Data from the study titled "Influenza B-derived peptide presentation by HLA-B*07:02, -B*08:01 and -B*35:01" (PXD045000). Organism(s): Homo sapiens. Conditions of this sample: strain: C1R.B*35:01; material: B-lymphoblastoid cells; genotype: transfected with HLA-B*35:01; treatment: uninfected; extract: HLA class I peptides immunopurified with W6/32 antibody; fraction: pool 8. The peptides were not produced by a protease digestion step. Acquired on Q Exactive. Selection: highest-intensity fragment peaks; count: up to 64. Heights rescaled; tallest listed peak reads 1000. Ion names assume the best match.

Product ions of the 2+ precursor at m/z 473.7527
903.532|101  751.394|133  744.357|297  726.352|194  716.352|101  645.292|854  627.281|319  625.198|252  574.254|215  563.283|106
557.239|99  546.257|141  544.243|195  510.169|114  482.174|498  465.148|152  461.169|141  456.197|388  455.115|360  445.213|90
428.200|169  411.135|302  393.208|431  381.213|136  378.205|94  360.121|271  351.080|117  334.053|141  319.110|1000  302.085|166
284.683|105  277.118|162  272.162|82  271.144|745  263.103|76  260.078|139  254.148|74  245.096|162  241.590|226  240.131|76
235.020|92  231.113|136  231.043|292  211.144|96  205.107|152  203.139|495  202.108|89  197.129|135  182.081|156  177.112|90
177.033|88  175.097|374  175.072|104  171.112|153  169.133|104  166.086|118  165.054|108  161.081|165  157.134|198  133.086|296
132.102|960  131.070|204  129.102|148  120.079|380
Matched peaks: y1 132.102, b6 645.292, y2 203.139, b6-H2O 627.281, b7 744.357, internal PM[Oxidation]D 360.121, b5 574.254, internal PM[Oxidation]DLA 544.243, b7-H2O 726.352, a2 171.112, b4 461.169, a5 546.257, b8-CH4SO 751.394
Top candidate: TPM[Oxidation]DLAVAL
Posterior probability: 0.99
PTMs: oxidation on M3; Theoretical neutral mass: 945.4841 Da; Cleavages seen: 5 of 8; Source protein: DNA-binding protein RFXANK (RFXANK, O14593); Position in protein: 225-233; Organism: Homo sapiens; Measured neutral mass: 945.491 Da; Stretches of unproven order: T1-D4